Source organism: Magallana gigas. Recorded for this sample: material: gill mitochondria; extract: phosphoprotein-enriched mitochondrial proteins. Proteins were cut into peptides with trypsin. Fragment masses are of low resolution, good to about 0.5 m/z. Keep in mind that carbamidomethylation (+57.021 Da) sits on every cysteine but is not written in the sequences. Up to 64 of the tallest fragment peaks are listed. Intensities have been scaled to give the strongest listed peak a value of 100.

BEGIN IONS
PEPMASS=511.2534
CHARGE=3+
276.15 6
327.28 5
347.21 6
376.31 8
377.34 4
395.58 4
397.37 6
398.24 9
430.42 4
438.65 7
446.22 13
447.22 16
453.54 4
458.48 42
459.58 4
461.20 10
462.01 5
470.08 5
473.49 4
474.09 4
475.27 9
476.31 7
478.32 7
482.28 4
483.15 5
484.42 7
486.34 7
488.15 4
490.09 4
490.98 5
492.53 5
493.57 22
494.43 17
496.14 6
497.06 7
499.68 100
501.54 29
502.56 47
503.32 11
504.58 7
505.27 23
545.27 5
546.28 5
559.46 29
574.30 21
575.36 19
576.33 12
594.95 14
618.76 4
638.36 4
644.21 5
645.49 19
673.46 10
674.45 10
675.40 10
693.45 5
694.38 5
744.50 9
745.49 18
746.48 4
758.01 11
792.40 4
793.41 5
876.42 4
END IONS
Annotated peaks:
398.24: b4-NH3
447.22: y3
502.56: y8++
505.27: prec-H2O+++
559.46: y9++
594.95: y10++
645.49: y11++
876.42: y7
Best hit: QNTAIQSNVEYHK [almost certain]
Modified residues: none
Formula: C65H102N20O23
Calculated monoisotopic mass: 1530.7427 Da
Backbone bonds with an ion: 6 of 12
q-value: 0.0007
Precursor neutral mass: 1530.738 Da
Residues the ladder does not order: Q1-N2, S7-E10, Y11-K13